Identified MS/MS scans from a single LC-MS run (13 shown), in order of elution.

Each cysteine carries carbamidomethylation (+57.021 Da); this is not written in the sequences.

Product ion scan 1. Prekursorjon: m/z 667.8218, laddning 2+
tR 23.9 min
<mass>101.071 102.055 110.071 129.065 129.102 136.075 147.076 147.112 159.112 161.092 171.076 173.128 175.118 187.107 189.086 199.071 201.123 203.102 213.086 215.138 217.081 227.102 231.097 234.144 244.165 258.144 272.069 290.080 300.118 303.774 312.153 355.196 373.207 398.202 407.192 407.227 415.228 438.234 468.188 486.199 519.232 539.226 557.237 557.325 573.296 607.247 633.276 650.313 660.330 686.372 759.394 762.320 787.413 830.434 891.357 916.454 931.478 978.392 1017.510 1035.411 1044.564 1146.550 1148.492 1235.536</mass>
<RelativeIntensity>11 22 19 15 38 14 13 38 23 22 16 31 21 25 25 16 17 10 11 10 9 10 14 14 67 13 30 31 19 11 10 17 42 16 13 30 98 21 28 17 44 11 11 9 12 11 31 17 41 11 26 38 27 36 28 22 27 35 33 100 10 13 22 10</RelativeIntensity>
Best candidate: TSETETEALEPK, probability 0.99
Modifications: none; Chemical formula: C55H91N13O25; Precursor neutral mass: 1333.629 Da
Peak assignments:
244.17 y2+
373.21 y3+
129.10 y1-H2O+
147.11 y1+
1017.51 y9+
787.41 y7+
189.09 b2+
161.09 a2+
916.45 y8+
102.06 imm. E
300.12 b3-H2O+
355.20 y3-H2O+
171.08 b2-H2O+
1146.55 y10+
686.37 y6+
557.33 y5+

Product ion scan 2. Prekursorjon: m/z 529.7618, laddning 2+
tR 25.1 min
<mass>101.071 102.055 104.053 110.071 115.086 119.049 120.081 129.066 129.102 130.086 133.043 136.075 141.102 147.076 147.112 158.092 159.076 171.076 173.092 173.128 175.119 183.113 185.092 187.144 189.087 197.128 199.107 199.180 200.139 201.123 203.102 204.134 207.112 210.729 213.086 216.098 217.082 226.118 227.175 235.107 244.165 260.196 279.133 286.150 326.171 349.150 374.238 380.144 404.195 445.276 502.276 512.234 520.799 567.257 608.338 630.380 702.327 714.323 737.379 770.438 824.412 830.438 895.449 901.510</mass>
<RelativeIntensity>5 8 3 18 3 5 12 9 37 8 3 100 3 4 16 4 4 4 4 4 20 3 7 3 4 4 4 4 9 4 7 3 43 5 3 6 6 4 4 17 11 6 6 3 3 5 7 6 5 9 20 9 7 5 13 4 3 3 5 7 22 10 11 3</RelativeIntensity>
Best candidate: YASEYANLK, probability 0.99
Modifications: none; Chemical formula: C48H71N11O16; Precursor neutral mass: 1057.509 Da
Peak assignments:
136.08 imm. Y
207.11 a2+
129.10 y1-H2O+
824.41 y7+
235.11 b2+
147.11 y1+
608.34 y5+
895.45 y8+
445.28 y4+
102.06 imm. E
130.09 y1-NH3+
374.24 y3+
260.20 y2+
380.14 int SEY
217.08 int SE
404.20 y7-NH3++
349.15 int YAN
737.38 y6+
159.08 int AS
189.09 int SE-CO

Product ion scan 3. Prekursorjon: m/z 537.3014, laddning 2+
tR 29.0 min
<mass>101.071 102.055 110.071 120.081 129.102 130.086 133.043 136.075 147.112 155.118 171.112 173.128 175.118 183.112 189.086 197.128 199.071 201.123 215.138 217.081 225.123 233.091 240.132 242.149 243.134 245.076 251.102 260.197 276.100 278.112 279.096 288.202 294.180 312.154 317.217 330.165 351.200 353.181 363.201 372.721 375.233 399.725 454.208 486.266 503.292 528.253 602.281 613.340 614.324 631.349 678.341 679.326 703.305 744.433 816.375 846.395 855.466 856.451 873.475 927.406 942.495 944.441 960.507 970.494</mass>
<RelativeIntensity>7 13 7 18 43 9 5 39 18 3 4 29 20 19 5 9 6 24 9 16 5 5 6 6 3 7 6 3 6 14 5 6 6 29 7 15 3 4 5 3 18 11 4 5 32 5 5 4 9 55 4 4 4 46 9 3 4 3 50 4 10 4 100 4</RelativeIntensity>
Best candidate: ISELQQSLR, probability 0.99
Modifications: none; Chemical formula: C45H80N14O16; Precursor neutral mass: 1072.588 Da
Peak assignments:
960.51 y8+
631.35 y5+
873.48 y7+
744.43 y6+
503.29 y4+
312.15 b3-H2O+
173.13 a2+
201.12 b2+
175.12 y1+
183.11 b2-H2O+
375.23 y3+
217.08 int SE
330.17 b3+
102.06 imm. E
942.50 y8-H2O+
215.14 int EL-CO
614.32 y5-NH3+
101.07 imm. Q
242.15 int LQ
288.20 y2+
199.07 int SE-H2O
189.09 int SE-CO
225.12 int EL-H2O
486.27 y4-NH3+
855.47 y7-H2O+
613.34 y5-H2O+
243.13 int EL
372.72 y6++
856.45 y7-NH3+

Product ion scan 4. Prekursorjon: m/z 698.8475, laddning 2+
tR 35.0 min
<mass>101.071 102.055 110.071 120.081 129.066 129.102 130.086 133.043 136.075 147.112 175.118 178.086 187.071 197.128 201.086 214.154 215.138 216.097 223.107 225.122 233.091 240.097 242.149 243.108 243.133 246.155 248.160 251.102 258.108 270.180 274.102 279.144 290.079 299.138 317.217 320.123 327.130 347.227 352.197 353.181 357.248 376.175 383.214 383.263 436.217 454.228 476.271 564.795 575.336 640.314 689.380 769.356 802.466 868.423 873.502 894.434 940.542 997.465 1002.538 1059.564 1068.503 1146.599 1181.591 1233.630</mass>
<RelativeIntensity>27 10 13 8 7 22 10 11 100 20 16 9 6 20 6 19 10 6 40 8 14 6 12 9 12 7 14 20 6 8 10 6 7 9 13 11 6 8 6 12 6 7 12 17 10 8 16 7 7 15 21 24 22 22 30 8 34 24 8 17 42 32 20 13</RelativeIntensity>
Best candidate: YSSGEALNVEVTK, probability 0.90
Modifications: none; Chemical formula: C60H97N15O23; Precursor neutral mass: 1395.680 Da
Peak assignments:
136.08 imm. Y
223.11 a2+
1146.60 y11+
873.50 y8+
802.47 y7+
129.10 y1-H2O+
689.38 y6+
147.11 y1+
251.10 b2+
1059.56 y10+
476.27 y4+
248.16 y2+
233.09 b2-H2O+
1233.63 y12+
320.12 b3-H2O+
102.06 imm. E
130.09 y1-NH3+
274.10 int SGE
347.23 y3+
1002.54 y9+
575.34 y5+
564.80 y11-H2O++
240.10 int GEA-H2O
187.07 int GE
201.09 int EA
258.11 int GEA
Another precursor seems to contribute: QLQTANQQLAEVEQEHAR [z=3] - y1+ 175.12, b2+ 242.15, y2+ 246.16, y3+ 383.21, y5+ 640.31, y6+ 769.36, y7+ 868.42, y8+ 997.47, y9+ 1068.50, y10+ 1181.59

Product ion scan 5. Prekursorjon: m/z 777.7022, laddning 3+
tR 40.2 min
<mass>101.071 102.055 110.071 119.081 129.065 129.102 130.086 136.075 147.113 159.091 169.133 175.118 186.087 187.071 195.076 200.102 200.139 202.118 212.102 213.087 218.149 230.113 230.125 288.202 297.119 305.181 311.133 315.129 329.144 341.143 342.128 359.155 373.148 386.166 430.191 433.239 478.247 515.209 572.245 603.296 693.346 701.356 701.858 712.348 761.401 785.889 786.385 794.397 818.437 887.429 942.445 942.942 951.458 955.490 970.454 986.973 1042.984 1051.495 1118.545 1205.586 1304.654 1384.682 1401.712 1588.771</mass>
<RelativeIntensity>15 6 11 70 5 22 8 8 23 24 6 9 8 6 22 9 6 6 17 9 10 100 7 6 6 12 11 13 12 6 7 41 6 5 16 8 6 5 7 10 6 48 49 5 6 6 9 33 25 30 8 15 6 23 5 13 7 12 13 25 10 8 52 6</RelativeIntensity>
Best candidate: TQEAQGEWPVSYHGTNLQSAK, probability 0.99
Modifications: none; Chemical formula: C101H151N29O35; Precursor neutral mass: 2330.085 Da
Peak assignments:
230.11 b2+
1401.71 y13+
701.86 y13++ 13C
701.36 y13++
359.16 b3+
794.40 y14++
887.43 y16++
818.44 y8+
1205.59 y11+
159.09 imm. W
147.11 y1+
955.49 y9+
129.10 y1-H2O+
212.10 b2-H2O+
430.19 b4+
942.94 y17-NH3++
101.07 imm. Q
315.13 int QGE
986.97 y18++
1118.55 y10+
1051.50 y19++
305.18 y3+
329.14 int QEA
110.07 imm. H
311.13 int QEA-H2O
1304.65 y12+
218.15 y2+
603.30 y11++
200.10 int AQ
786.39 y14-NH3++ 13C
213.09 b2-NH3+
433.24 y4+
136.08 imm. Y
130.09 y1-NH3+
186.09 int QG
942.45 y17-H2O++
1384.68 y13-NH3+
342.13 b3-NH3+
1042.98 y19-NH3++
785.89 y14-NH3++
951.46 y17++
297.12 int QGE-H2O
102.06 imm. E
187.07 int GE
478.25 y9++
341.14 b3-H2O+
202.12 a2+
373.15 int GEW
200.14 y2-H2O+
386.17 int EAQG

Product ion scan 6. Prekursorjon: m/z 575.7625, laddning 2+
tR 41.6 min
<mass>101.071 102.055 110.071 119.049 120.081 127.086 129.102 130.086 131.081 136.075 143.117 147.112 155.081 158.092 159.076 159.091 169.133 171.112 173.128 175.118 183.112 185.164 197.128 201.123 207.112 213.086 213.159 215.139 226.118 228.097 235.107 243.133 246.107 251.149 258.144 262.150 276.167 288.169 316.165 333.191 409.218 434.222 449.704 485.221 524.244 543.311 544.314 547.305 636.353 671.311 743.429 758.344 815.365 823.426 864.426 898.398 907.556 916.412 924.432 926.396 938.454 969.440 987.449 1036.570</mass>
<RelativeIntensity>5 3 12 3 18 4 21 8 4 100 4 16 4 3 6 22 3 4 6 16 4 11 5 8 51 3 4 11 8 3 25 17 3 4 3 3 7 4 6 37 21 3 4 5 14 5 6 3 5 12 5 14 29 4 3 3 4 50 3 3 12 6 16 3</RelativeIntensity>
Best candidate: YATGSFDFSR, probability 0.99
Modifications: none; Chemical formula: C52H71N13O17; Precursor neutral mass: 1149.510 Da
Peak assignments:
136.08 imm. Y
207.11 a2+
916.41 y8+
815.37 y7+
235.11 b2+
409.22 y3+
120.08 imm. F
987.45 y9+
175.12 y1+
758.34 y6+
524.24 y4+
671.31 y5+
159.08 int TG
969.44 y9-H2O+
485.22 y9-H2O++
449.70 y8-H2O++
131.08 int TG-CO
262.15 y2+
246.11 int TGS
158.09 y1-NH3+
898.40 y8-H2O+
228.10 int TGS-H2O

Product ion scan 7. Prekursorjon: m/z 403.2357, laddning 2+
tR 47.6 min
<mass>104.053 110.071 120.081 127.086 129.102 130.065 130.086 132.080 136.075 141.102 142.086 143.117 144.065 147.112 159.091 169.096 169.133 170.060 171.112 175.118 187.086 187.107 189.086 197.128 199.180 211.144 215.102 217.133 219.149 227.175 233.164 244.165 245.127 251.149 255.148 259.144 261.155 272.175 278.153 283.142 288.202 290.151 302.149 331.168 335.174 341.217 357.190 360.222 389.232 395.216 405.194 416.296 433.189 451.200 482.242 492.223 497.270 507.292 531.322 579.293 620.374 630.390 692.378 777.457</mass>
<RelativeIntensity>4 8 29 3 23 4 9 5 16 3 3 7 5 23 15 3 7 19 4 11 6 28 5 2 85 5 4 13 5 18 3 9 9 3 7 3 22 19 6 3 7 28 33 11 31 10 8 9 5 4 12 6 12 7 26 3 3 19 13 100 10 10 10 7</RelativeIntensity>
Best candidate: ILPFGMK, probability 0.99
Modifications: none; Chemical formula: C39H64N8O8S; Precursor neutral mass: 804.457 Da
Peak assignments:
579.29 y5+
199.18 a2+
302.15 int PFG
335.17 y3+
120.08 imm. F
290.15 y5++
482.24 y4+
129.10 y1-H2O+
147.11 y1+
227.18 b2+
217.13 int PF-CO
433.19 int PFGM
692.38 y6+
130.09 y1-NH3+
245.13 int PF
278.15 y2+
211.14 int LP
104.05 imm. M

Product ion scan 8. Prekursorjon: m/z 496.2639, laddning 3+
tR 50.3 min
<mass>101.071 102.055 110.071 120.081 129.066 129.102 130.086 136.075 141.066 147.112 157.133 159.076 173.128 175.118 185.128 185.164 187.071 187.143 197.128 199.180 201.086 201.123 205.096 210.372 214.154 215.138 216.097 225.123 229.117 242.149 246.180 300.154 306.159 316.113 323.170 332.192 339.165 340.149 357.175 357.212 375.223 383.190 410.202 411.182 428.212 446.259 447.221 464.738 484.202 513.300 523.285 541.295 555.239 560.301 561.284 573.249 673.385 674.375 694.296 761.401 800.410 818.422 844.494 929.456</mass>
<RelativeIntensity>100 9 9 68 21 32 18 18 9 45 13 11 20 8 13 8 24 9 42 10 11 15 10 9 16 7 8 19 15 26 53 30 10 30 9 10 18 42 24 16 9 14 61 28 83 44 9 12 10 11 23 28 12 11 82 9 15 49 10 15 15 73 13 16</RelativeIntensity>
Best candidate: QLDALQGSLDAEVK, probability 0.99
Modifications: none; Chemical formula: C63H107N17O24; Precursor neutral mass: 1485.770 Da
Peak assignments:
101.07 a1+
428.21 b4+
561.28 y5+
818.42 y8+
410.20 b4-H2O+
246.18 y2+
674.38 y6+
147.11 y1+
446.26 y4+
340.15 b3-NH3+
129.10 y1-H2O+
300.15 int LDA
316.11 int DAE
541.30 b5+
411.18 b4-NH3+
242.15 b2+
187.07 int DA
357.18 b3+
523.29 b5-H2O+
173.13 int SL-CO
225.12 b2-NH3+
339.17 b3-H2O+
130.09 y1-NH3+
929.46 y9-NH3+
214.15 a2+
357.21 y3-H2O+
229.12 int LD
201.12 int SL
761.40 y7+
800.41 y8-H2O+
157.13 int AL-CO
185.13 int AL
464.74 y9-H2O++
513.30 a5+
201.09 int AE
159.08 int DA-CO
375.22 y3+
102.06 imm. E

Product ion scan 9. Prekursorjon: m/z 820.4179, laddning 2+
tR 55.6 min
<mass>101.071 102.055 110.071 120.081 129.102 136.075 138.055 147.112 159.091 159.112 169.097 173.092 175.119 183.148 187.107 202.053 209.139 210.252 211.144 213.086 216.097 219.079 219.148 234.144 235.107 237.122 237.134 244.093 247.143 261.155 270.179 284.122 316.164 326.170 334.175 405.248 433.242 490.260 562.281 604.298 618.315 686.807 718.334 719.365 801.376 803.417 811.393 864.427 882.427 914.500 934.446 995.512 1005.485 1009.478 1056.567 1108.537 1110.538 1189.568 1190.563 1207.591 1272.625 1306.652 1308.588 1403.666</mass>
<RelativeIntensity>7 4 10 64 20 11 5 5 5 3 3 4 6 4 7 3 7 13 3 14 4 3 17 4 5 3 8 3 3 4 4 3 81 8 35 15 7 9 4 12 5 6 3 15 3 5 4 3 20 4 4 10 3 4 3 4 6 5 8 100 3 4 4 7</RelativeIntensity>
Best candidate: VSFVPDIYTQTQNK, probability 0.99
Modifications: none; Chemical formula: C74H114N18O24; Precursor neutral mass: 1638.821 Da
Peak assignments:
1207.59 y10+
316.16 b3-H2O+
120.08 imm. F
334.18 b3+
882.43 y7+
129.10 y1-H2O+
219.15 int FV-CO
719.37 y6+
405.25 a4+
213.09 int PD
604.30 y10++
136.08 imm. Y
995.51 y8+
490.26 y4+
326.17 int PDI
1190.56 y10-NH3+
433.24 b4+
187.11 b2+
101.07 imm. Q
1110.54 y9+
147.11 y1+
235.11 int SF
618.32 y5+
1306.65 y11+
261.16 y2+
169.10 b2-H2O+
247.14 int FV
159.11 a2+
718.33 int PDIYTQ

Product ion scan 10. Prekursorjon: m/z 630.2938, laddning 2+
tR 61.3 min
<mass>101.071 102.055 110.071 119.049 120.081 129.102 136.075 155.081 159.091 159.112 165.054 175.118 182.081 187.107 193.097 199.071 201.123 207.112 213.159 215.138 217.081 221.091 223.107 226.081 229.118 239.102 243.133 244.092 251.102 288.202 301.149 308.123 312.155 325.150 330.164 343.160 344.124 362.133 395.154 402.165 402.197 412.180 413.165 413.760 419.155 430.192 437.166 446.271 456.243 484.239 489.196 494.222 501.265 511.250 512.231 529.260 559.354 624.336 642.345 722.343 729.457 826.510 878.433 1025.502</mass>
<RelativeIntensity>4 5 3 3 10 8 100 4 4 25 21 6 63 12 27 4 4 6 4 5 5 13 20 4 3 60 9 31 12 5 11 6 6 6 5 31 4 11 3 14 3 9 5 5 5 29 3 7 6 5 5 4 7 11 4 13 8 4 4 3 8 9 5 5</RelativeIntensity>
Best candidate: SVNEVIESYGY, probability 0.99
Modifications: none; Chemical formula: C56H82N12O21; Precursor neutral mass: 1258.573 Da
Peak assignments:
136.08 imm. Y
182.08 y1+
239.10 y2+
244.09 int NE
343.16 int VNE
430.19 b4+
159.11 a2+
223.11 int SY-CO
402.17 y3+
529.26 b5+
221.09 y2-H2O+
251.10 int SY
187.11 b2+
301.15 b3+
511.25 b5-H2O+
412.18 b4-H2O+
243.13 int IE
501.27 a5+
308.12 int SYG
325.15 int VNE-H2O
456.24 int NEVI
312.16 int IES-H2O
413.17 b4-NH3+
330.16 int IES
215.14 int IE-CO
102.06 imm. E
217.08 int ES
489.20 y4+
226.08 int NE-H2O
199.07 int ES-H2O
201.12 int EV-CO
213.16 int VI
624.34 b6-H2O+
512.23 b5-NH3+
642.35 b6+
402.20 a4+
437.17 int ESYG
229.12 int EV

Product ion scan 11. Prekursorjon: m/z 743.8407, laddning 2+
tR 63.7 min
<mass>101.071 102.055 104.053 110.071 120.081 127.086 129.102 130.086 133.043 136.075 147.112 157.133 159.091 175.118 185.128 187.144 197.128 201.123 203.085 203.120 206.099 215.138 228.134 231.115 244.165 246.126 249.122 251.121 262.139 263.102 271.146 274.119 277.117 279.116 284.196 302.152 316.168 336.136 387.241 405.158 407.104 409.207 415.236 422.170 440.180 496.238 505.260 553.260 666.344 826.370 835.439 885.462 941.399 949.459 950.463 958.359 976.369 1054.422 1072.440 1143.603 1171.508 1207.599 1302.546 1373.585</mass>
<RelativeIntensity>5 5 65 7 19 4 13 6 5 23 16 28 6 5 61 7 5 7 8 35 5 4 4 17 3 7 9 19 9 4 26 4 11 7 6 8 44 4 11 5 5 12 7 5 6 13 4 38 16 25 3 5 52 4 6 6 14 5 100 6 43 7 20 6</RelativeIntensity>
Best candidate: LAMVMDCIGSFDK, probability 0.99
Modifications: only the fixed ones; Chemical formula: C63H103N15O20S3; Precursor neutral mass: 1485.667 Da
Peak assignments:
1072.44 y9+
104.05 imm. M
185.13 b2+
941.40 y8+
316.17 b3+
1171.51 y10+
553.26 y5+
203.12 int MV-CO
157.13 a2+
826.37 y7+
1302.55 y11+
120.08 imm. F
231.12 int MV
666.34 y6+
147.11 y1+
129.10 y1-H2O+
496.24 y4+
409.21 y3+
387.24 a4+
262.14 y2+
302.15 int AMV
203.09 int AM
415.24 b4+
246.13 int CI-CO
130.09 y1-NH3+
1373.59 y12+
133.04 imm. C(cam)
407.10 int MDC
1054.42 y9-H2O+
274.12 int CI
263.10 int FD

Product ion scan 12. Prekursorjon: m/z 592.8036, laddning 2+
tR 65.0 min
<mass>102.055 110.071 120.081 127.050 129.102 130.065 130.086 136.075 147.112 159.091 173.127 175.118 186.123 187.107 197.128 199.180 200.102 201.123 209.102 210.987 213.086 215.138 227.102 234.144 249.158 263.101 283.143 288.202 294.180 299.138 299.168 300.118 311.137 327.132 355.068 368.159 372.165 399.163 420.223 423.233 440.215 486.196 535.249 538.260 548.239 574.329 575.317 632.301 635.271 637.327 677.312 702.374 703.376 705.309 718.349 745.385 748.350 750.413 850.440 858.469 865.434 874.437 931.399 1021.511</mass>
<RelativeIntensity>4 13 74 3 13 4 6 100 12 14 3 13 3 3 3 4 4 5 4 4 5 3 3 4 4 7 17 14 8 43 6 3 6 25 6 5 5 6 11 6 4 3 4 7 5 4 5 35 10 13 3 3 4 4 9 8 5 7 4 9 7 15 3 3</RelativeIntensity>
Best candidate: YYLLPDWSK, probability 0.99
Modifications: none; Chemical formula: C59H81N11O15; Precursor neutral mass: 1183.593 Da
Peak assignments:
136.08 imm. Y
299.14 a2+
632.30 y5+
327.13 b2+
159.09 imm. W
129.10 y1-H2O+
147.11 y1+
420.22 y3+
858.47 y7+
745.39 y6+
399.16 int PDW
130.09 y1-NH3+
213.09 int PD
440.22 b3+
535.25 y4+
234.14 y2+
486.20 int PDWS

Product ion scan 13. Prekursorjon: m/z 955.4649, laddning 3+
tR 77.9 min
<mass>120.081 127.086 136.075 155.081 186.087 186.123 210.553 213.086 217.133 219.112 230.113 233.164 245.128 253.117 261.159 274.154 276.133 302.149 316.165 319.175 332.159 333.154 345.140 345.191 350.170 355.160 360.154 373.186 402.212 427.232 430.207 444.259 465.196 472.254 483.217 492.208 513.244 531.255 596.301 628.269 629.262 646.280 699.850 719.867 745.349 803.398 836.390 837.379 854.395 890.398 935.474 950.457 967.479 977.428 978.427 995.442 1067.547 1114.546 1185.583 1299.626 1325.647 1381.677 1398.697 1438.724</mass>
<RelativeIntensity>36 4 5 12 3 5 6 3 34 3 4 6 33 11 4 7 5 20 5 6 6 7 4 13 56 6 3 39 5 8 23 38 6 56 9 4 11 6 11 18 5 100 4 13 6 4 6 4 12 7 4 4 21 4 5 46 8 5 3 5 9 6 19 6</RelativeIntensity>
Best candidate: GPFAVPEQQLGSNIFANVPGFQTDPFS, probability 0.90
Modifications: none; Chemical formula: C132H190N32O40; Precursor neutral mass: 2863.373 Da
Peak assignments:
646.28 int PGFQTD
472.25 b5+
350.17 y3+
995.44 y9+
373.19 b4+
444.26 a5+
120.08 imm. F
430.21 int PGFQ
302.15 b3+
345.19 a4+
155.08 b2+
253.12 y2+
596.30 int PEQQL
1325.65 b13+
483.22 int PEQQ
427.23 int QQLG
1067.55 b10+
333.15 int FAN
274.15 a3+
531.26 int PGFQT
1438.72 b14+
465.20 y4+
332.16 y3-H2O+
355.16 int PEQ
316.17 int PFA
978.43 y9-H2O+ 13C
977.43 y9-H2O+
127.09 a2+
345.14 int QTD
492.21 int FQTD
360.15 int DPF

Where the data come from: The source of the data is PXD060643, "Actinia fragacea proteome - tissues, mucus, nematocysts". Sample source (organism): Actinia fragacea. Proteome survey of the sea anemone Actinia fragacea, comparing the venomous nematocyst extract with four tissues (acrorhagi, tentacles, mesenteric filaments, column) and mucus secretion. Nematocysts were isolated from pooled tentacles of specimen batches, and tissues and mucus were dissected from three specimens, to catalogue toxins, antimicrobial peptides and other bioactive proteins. Recorded for this sample: material: nematocysts; extract: SDT buffer protein extract, trypsin digest. Proteins were digested with trypsin. MS instrument: Q Exactive HF.